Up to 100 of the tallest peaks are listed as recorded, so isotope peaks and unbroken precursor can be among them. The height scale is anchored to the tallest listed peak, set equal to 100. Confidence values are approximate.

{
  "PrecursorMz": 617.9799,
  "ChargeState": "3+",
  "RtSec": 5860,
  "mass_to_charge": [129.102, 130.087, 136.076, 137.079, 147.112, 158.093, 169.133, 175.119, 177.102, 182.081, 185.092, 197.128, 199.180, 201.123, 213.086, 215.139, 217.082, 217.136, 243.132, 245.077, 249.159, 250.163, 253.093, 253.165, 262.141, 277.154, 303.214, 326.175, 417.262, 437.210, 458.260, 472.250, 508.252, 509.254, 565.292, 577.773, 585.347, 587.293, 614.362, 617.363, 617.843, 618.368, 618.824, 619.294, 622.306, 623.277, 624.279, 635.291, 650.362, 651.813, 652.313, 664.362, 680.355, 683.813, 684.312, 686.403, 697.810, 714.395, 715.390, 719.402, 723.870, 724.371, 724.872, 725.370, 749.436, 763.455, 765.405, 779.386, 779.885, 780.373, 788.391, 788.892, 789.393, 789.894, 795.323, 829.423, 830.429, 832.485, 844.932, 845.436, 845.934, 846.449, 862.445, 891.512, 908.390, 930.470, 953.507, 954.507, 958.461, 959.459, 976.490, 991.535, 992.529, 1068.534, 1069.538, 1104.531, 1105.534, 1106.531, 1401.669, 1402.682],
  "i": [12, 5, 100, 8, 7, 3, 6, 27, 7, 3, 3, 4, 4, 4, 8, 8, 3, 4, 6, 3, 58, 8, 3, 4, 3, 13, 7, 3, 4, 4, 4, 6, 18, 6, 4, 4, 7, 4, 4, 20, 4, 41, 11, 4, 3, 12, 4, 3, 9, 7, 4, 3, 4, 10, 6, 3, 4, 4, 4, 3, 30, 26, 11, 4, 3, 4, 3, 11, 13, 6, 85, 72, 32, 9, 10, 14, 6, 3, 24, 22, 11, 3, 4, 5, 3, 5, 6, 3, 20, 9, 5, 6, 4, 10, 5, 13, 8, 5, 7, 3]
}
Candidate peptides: {"YLESVRPVLGDDAFDR": 0.99}
Mods: none
Chemical formula: C82H126N22O27
Calculated monoisotopic mass: 1850.9163 Da
Matched intensity: 62%
Backbone bonds with an ion: 10 of 15
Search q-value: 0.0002
Protein's organism: Mus musculus
Neutral mass: 1850.918 Da
Order taken from the database: V5-R6, P7-L9, G10-D11, F14-D15
Assignments: 175.119: y1 | 437.210: y3 | 508.252: y4 | 623.277: y5 | 795.323: y7 | 1104.531: y10 | 680.355: y12++ | 723.870: y13++ | 788.391: y14++ | 844.932: y15++ | 277.154: b2 | 158.093: y1-NH3 | 622.306: y11-NH3++ | 779.386: y14-H2O++ | 779.885: y14-NH3++ | 249.159: a2 | 169.133: internal PV-CO | 197.128: internal PV | 215.139: internal LE-CO | 217.082: internal ES | 243.132: internal LE | 472.250: internal ESVR | 136.076: immonium Y | 137.079: immonium Y iso1 | 250.163: a2 iso1 | 509.254: y4 iso1 | 624.279: y5 iso1 | 724.371: y13++ iso1 | 724.872: y13++ iso2 | 725.370: y13++ iso3 | 788.892: y14++ iso1 | 789.393: y14++ iso2 | 789.894: y14++ iso3 | 845.436: y15++ iso1 | 845.934: y15++ iso2
Likely also present: LRFPAEDEFPDLSSHNNHM(ox)AK, charge 4, m/z 618.54; its peaks: 147.112: y1 | 417.262: b3 | 585.347: b5 | 714.395: b6 | 829.423: b7 | 958.461: b8 | 1105.534: b9

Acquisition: Derived from Mus musculus. The protease here was trypsin. The fragmentation method was HCD, and the measurements were made on Q Exactive Plus.